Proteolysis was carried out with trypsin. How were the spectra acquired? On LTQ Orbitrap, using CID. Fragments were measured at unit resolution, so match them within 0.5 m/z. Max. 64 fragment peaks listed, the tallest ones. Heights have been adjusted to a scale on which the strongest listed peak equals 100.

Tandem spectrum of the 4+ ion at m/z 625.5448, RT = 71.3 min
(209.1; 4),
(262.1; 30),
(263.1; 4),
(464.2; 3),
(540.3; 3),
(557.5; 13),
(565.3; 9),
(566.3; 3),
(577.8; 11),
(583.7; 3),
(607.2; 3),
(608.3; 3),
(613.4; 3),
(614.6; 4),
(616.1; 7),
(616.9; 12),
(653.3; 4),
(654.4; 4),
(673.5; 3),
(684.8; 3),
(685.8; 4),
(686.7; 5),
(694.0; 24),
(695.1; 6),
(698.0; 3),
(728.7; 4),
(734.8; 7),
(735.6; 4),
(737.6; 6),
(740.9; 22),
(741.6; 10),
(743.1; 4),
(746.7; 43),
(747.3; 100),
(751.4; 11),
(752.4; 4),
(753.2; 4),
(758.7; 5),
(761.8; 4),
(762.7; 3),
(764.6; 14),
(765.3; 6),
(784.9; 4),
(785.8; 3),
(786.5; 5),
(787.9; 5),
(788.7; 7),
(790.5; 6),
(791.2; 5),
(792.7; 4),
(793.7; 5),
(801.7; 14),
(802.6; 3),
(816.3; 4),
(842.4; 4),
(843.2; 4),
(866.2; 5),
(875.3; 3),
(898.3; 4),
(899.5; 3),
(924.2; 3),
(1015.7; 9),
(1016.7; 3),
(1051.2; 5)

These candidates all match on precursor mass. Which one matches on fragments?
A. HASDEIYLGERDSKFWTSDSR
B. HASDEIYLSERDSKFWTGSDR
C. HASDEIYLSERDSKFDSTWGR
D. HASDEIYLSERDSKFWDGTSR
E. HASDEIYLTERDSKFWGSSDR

Which one? A, HASDEIYLGERDSKFWTSDSR. b and y ions with a match: 25 for A, 15 for B, 15 for C, 17 for D and 14 for E.

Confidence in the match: very high, 99%
Peak annotations: {"209.1": "b(2)", "262.1": "y(2)", "464.2": "y(4)", "540.3": "b(5)", "557.5": "y(9)++", "565.3": "y(5)", "566.3": "y(5) isotope", "577.8": "b(15)-H2O+++", "653.3": "b(6)", "694.0": "b(12)++", "746.7": "b(19)+++", "751.4": "y(6)", "752.4": "y(6) isotope", "764.6": "y(19)+++", "801.7": "b(14)++", "816.3": "b(7)", "842.4": "y(14)++", "898.3": "y(7)", "924.2": "y(15)++"}